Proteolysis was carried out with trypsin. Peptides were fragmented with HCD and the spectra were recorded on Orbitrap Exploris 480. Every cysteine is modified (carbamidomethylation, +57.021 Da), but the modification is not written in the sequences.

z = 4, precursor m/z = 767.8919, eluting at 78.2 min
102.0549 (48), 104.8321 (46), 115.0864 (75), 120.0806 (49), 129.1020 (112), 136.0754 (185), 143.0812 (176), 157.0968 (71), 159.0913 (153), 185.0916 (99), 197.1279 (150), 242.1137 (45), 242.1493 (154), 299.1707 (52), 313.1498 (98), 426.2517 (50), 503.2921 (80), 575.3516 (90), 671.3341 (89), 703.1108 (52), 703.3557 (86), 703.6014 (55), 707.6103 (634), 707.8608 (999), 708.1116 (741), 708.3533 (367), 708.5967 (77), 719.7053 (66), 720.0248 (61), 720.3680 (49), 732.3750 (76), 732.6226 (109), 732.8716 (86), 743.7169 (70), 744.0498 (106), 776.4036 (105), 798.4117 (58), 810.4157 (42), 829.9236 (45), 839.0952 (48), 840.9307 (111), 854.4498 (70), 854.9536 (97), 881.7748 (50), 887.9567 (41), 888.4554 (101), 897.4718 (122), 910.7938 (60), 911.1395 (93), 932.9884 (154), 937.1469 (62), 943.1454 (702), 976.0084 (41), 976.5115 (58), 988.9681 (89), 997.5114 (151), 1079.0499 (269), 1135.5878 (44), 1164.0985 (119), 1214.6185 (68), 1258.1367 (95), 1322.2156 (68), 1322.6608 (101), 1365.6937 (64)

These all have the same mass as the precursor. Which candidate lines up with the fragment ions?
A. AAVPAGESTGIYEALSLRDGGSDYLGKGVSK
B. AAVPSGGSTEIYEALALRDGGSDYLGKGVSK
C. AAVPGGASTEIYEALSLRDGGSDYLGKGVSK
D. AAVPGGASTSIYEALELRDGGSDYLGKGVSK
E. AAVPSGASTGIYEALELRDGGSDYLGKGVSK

Candidate E.

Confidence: 99%
Peak assignments: Imm-E = 102.0549, a2+ = 115.0864, y1-H2O+ = 129.1020, Imm-Y = 136.0754, b2+ = 143.0812, int(PSG) = 242.1137, b3+ = 242.1493, int(PSGA) = 313.1498, y8++ = 426.2517, y6+ = 575.3516, y28++++ = 707.6103, y28++++ M+1 = 707.8608, y28++++ M+2 = 708.1116, y20+++ = 719.7053, y29++++ = 732.3750, y29++++ M+1 = 732.6226, y29++++ M+2 = 732.8716, y15++ = 776.4036, y24+++ = 839.0952, y16++ = 840.9307, y26+++ = 881.7748, y17++ = 897.4718, y27+++ = 910.7938, y18++ = 932.9884, y28+++ = 943.1454, y19++ = 997.5114, y20++ = 1079.0499, y21++ = 1135.5878, y22++ = 1164.0985, y23++ = 1214.6185, y24++ = 1258.1367, y27++ = 1365.6937